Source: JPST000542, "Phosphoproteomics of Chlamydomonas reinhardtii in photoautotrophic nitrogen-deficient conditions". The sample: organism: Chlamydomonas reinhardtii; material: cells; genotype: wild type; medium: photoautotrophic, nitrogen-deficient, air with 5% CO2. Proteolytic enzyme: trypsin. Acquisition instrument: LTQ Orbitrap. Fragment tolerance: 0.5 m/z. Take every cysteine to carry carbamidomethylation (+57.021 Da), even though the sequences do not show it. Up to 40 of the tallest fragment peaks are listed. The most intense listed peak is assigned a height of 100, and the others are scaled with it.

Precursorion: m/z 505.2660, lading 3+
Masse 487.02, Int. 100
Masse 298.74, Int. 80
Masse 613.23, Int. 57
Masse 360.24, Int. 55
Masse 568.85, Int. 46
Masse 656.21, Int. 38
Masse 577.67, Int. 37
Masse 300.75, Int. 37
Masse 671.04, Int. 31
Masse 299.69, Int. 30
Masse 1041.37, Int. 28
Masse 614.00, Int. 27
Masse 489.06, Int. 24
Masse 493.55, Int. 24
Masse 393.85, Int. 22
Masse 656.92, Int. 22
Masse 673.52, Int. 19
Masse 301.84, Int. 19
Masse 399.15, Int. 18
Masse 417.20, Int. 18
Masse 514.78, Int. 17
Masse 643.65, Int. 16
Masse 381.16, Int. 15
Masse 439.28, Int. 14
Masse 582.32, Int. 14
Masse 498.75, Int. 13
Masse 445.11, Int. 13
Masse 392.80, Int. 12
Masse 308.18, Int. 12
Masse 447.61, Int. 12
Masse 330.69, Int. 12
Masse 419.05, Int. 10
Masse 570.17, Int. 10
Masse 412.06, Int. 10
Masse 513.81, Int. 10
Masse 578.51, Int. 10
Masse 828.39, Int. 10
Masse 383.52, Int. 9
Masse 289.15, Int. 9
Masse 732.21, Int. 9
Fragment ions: 289.15 is y2 +NR | 360.24 is y3 +A | 673.52 is y6 +AEL | 393.85 is y7^2+ +L | 514.78 is y9^2+ +EL | 656.21 is y12^2+ +PVS | 399.15 is b4 | 1041.37 is b10 | 577.67 is b11^2+ +L | 613.23 is b12^2+ +A | 381.16 is b4-H2O | 568.85 is b11-H2O^2+
Peptide matches: {"DSPVSELLAELANR": "99%"}
Mods: none
Monoisotopic mass: 1512.7784 Da
Error: -1.5 ppm